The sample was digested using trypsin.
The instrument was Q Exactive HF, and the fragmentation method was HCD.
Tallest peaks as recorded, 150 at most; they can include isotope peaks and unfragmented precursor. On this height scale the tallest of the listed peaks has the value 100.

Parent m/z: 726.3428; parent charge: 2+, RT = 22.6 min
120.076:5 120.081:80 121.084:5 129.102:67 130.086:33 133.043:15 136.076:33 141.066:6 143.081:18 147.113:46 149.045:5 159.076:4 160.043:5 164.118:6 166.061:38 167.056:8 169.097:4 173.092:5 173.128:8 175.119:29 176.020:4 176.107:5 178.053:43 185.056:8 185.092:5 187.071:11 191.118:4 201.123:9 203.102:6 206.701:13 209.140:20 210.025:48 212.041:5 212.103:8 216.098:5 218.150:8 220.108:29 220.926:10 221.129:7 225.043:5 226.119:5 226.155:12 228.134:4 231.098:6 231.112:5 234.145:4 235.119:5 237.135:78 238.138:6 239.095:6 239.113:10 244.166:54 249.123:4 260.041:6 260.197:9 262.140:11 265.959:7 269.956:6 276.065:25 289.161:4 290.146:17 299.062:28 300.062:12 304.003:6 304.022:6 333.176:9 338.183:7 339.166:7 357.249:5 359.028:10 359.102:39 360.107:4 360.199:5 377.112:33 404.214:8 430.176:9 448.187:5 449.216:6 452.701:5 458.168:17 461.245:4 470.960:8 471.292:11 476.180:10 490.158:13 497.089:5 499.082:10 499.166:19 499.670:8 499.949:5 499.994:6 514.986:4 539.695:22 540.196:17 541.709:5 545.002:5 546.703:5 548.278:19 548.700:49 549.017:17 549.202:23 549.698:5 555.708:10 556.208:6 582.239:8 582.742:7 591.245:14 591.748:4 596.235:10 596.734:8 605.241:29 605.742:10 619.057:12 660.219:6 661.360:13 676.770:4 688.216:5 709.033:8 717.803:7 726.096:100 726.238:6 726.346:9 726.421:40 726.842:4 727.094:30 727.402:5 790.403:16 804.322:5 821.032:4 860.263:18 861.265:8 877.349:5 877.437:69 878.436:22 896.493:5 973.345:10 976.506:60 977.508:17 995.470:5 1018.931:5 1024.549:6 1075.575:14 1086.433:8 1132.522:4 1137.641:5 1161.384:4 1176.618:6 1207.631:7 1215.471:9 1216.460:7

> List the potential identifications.
C(+57.02)DTVVSEISTGQR
Est. probability: 99%
Runners-up: none

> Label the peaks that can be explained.
175.12 y1
360.20 y3
461.25 y4
548.28 y5
661.36 y6
790.40 y7
877.44 y8
976.51 y9
1075.58 y10
1176.62 y11
276.07 b2
377.11 b3
476.18 b4
359.10 b3-H2O
458.17 b4-H2O
133.04 a1
448.19 a4
726.35 prec++
360.11 b3-H2O isotope
726.84 prec++ isotope
878.44 y8 isotope
977.51 y9 isotope

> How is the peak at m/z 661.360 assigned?
Ion: y6. m/z: 661.360. Corresponds to the last 6 residues (ISTGQR), charge 1+.

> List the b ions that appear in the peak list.
b2, b3 and b4.

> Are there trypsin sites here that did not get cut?
There are none.

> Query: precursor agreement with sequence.
Compared with the calculated m/z (726.3434), the error amounts to -0.8 ppm.